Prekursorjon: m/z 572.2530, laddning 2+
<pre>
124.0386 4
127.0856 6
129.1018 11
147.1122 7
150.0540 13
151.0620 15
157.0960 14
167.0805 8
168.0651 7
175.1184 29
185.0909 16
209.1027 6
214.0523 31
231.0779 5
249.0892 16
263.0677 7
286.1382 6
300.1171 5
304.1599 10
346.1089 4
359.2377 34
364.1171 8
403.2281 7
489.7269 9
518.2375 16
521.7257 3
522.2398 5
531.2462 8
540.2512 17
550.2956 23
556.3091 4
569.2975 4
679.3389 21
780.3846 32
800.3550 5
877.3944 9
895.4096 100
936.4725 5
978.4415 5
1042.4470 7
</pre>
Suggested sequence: TM[Oxidation]DTEFVER [confident]
Modified residues: oxidation on M2
Formula: C47H74N12O19S
Share of listed intensity explained: 62%
Bonds covered: 8 of 8
From protein: E3 ubiquitin-protein ligase etc-1 (etc-1, O17736)
Position in protein: 553-561
Species: Caenorhabditis elegans
Observed mass: 1142.491 Da
Marked peaks: 175.1184 -> y(1) | 304.1599 -> y(2) | 403.2281 -> y(3) | 550.2956 -> y(4) | 679.3389 -> y(5) | 780.3846 -> y(6) | 895.4096 -> y(7) | 1042.4470 -> y(8) | 521.7257 -> y(8)++ | 249.0892 -> b(2) | 364.1171 -> b(3) | 877.3944 -> y(7)-H2O | 978.4415 -> y(8)-CH4SO | 489.7269 -> y(8)-CH4SO++ | 185.0909 -> b(2)-CH4SO | 231.0779 -> b(2)-H2O | 300.1171 -> b(3)-CH4SO | 346.1089 -> b(3)-H2O | 540.2512 -> prec-CH4SO++ | 263.0677 -> int. M[Oxidation]D

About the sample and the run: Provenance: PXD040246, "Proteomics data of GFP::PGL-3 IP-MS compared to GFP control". The sample material stems from Caenorhabditis elegans. The sample: material: embryos; treatment: heat stress (26 °C); extract: GFP-Trap immunoprecipitation. Proteolysis was carried out with trypsin. Spectra from Orbitrap Exploris 480, fragmentation method HCD.